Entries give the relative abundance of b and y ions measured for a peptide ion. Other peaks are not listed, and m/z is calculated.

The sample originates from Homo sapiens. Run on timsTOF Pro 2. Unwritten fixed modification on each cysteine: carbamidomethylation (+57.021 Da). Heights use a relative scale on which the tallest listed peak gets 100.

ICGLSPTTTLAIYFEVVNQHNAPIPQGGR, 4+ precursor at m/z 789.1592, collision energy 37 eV
<p m="274.122" h="35.08"/> b2+;
<p m="289.162" h="20.42"/> y3+;
<p m="331.143" h="22.51"/> b3+;
<p m="362.709" h="56.01"/> y7++;
<p m="444.228" h="17.27"/> b4+;
<p m="514.273" h="100.00"/> y5+;
<p m="523.778" h="24.61"/> y10++;
<p m="531.260" h="5.24"/> b5+;
<p m="627.357" h="6.28"/> y6+;
<p m="628.312" h="6.81"/> b6+;
<p m="644.829" h="40.84"/> y12++;
<p m="694.363" h="27.22"/> y13++;
<p m="724.410" h="43.97"/> y7+;
<p m="729.360" h="41.89"/> b7+;
<p m="743.897" h="17.80"/> y14++;
<p m="795.447" h="23.56"/> y8+;
<p m="808.419" h="12.04"/> y15++;
<p m="830.408" h="24.61"/> b8+;
<p m="881.953" h="25.12"/> y16++;
<p m="909.490" h="13.61"/> y9+;
<p m="931.455" h="24.08"/> b9+;
<p m="963.484" h="22.51"/> y17++;
<p m="1020.026" h="49.73"/> y18++;
<p m="1044.539" h="14.14"/> b10+;
<p m="1046.549" h="5.24"/> y10+;
<p m="1055.545" h="11.52"/> y19++;
<p m="1112.087" h="15.19"/> y20++;
<p m="1115.577" h="38.21"/> b11+;
<p m="1174.608" h="21.98"/> y11+;
<p m="1215.610" h="18.32"/> b22++;
<p m="1228.661" h="21.98"/> b12+;
<p m="1288.651" h="14.14"/> y12+;
<p m="1387.719" h="25.12"/> y13+;
<p m="1486.787" h="20.95"/> y14+;
<p m="1615.830" h="24.61"/> y15+

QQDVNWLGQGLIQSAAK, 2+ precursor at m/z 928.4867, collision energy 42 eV
<p m="372.151" h="62.35"/> b3+;
<p m="376.219" h="35.06"/> y4+;
<p m="504.278" h="74.02"/> y5+;
<p m="585.263" h="32.47"/> b5+;
<p m="617.362" h="92.19"/> y6+;
<p m="730.446" h="31.18"/> y7+;
<p m="787.467" h="14.28"/> y8+;
<p m="884.426" h="100.00"/> b7+;
<p m="915.526" h="79.20"/> y9+;
<p m="972.547" h="38.96"/> y10+;
<p m="1085.631" h="63.62"/> y11+;
<p m="1271.711" h="46.75"/> y12+;
<p m="1385.754" h="70.12"/> y13+

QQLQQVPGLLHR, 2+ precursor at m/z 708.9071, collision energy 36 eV
<p m="312.178" h="100.00"/> y2+;
<p m="498.267" h="39.53"/> b4+;
<p m="595.367" h="12.79"/> y5+;
<p m="692.420" h="60.45"/> y6+;
<p m="725.394" h="13.95"/> b6+;
<p m="791.489" h="26.73"/> y7+;
<p m="919.547" h="52.34"/> y8+

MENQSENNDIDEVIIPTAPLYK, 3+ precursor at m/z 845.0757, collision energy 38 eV
<p m="310.176" h="48.78"/> y2+;
<p m="375.133" h="78.03"/> b3+;
<p m="395.229" h="12.19"/> y7++;
<p m="503.192" h="91.46"/> b4+;
<p m="520.313" h="30.49"/> y4+;
<p m="591.350" h="32.93"/> y5+;
<p m="692.398" h="26.83"/> y6+;
<p m="719.266" h="34.16"/> b6+;
<p m="789.451" h="100.00"/> y7+;
<p m="833.309" h="28.05"/> b7+;
<p m="902.535" h="13.42"/> y8+;
<p m="1015.619" h="50.00"/> y9+;
<p m="1062.379" h="50.00"/> b9+;
<p m="1114.687" h="25.61"/> y10+;
<p m="1243.730" h="51.22"/> y11+;
<p m="1290.490" h="31.71"/> b11+;
<p m="1358.757" h="37.79"/> y12+;
<p m="1419.533" h="15.86"/> b12+;
<p m="1518.601" h="13.42"/> b13+

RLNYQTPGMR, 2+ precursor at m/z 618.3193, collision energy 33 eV
<p m="460.234" h="28.56"/> y4+;
<p m="547.299" h="77.15"/> b4+;
<p m="675.357" h="28.56"/> b5+;
<p m="689.340" h="31.42"/> y6+;
<p m="776.405" h="100.00"/> b6+;
<p m="930.479" h="65.72"/> b8+;
<p m="966.446" h="28.56"/> y8+;
<p m="1061.520" h="85.69"/> b9+

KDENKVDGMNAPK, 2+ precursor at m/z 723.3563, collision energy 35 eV
<p m="487.215" h="35.13"/> b4+;
<p m="615.310" h="82.42"/> b5+;
<p m="617.308" h="100.00"/> y6+;
<p m="714.378" h="41.89"/> b6+;
<p m="732.334" h="16.21"/> y7+;
<p m="829.405" h="70.26"/> b7+;
<p m="831.403" h="64.84"/> y8+;
<p m="959.498" h="14.87"/> y9+;
<p m="1017.467" h="16.21"/> b9+;
<p m="1073.541" h="71.63"/> y10+;
<p m="1202.547" h="35.13"/> b11+;
<p m="1202.583" h="75.68"/> y11+;
<p m="1317.610" h="13.51"/> y12+